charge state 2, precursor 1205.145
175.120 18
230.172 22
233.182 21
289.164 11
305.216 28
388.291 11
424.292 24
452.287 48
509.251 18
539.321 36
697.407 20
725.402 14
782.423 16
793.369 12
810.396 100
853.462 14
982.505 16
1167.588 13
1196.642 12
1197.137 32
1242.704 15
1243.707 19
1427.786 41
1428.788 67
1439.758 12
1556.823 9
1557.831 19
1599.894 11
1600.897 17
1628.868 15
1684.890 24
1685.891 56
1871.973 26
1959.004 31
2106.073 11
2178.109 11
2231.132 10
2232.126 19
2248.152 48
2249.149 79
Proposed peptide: [TMTpro]-FSWGAEGQK[TMTpro]PGFGYGGR, probability 0.99
Modified residues: a TMTpro tag on the N-terminus and a TMTpro tag on K9
Chemical formula: C99[13C]14H163N25[15N]4O29
Theoretical neutral mass: 2408.2523 Da
Backbone bonds with an ion: 11 of 16
Labelled peaks: 175.120 [y1], 289.164 [y3], 305.216 [cleaved tag], 424.292 [a1], 452.287 [b1], 509.251 [y5], 539.321 [b2], 697.407 [a3], 725.402 [b3], 782.423 [b4], 793.369 [y8-NH3], 810.396 [y8], 853.462 [b5], 982.505 [b6], 1167.588 [b8], 1196.642 [precursor-NH3²⁺], 1197.137 [precursor-NH3²⁺ isotope], 1242.704 [y9], 1243.707 [y9 isotope], 1427.786 [y11], 1428.788 [y11 isotope], 1556.823 [y12], 1599.894 [b9], 1600.897 [b9 isotope], 1684.890 [y14]

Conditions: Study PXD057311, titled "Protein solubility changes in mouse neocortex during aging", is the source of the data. The analysed material came from Mus musculus. Sample conditions: run type: fraction series; material: neocortex; fraction: basic pH fraction 30. Protease used: trypsin. The peptide ions were fragmented by HCD; the mass spectrometer was Orbitrap Exploris 480.